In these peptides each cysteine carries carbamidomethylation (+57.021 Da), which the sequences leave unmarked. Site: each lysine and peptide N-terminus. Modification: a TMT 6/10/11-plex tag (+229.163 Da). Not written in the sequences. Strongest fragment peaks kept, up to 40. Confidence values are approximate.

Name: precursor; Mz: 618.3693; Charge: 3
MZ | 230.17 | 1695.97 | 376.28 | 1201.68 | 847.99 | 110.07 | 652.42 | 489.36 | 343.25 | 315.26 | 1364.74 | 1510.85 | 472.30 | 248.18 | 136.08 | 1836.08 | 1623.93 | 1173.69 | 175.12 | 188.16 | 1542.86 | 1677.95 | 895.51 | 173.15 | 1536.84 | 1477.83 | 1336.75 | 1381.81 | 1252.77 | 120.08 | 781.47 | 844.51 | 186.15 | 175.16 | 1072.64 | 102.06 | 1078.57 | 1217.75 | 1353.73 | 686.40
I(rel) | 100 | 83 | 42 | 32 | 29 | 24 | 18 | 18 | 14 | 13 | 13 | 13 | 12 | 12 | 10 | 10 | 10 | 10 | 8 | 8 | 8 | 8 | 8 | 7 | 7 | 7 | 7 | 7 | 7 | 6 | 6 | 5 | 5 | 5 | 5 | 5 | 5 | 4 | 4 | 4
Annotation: 376.28 -> y1 | 489.36 -> y2 | 652.42 -> y3 | 781.47 -> y4 | 895.51 -> y5 | 1252.77 -> y6 | 1381.81 -> y7 | 1510.85 -> y8 | 343.25 -> b1 | 472.30 -> b2 | 1072.64 -> b5 | 1201.68 -> b6 | 1364.74 -> b7 | 1477.83 -> b8 | 315.26 -> a1 | 1173.69 -> a6 | 1336.75 -> a7 | 102.06 -> imm(E) | 136.08 -> imm(Y) | 230.17 -> intact tag
What it could be:
1. IEEKNEYLK, confident
Modifications: only the fixed ones
Elemental formula: C76[13C]12H144N15[15N]3O24
Monoisotopic mass: 1852.0914 Da
Matched intensity: 58%
Bonds covered: 8 of 8
Observed mass: 1852.086 Da
Residues the ladder does not order: none

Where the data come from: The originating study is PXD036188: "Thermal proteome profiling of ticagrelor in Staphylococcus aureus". Source species: Staphylococcus aureus. Sample conditions: tmt mix: ticagrelor doses and temperatures (2D thermal proteome profiling). Digestion enzyme: trypsin. Which instrument? Q Exactive.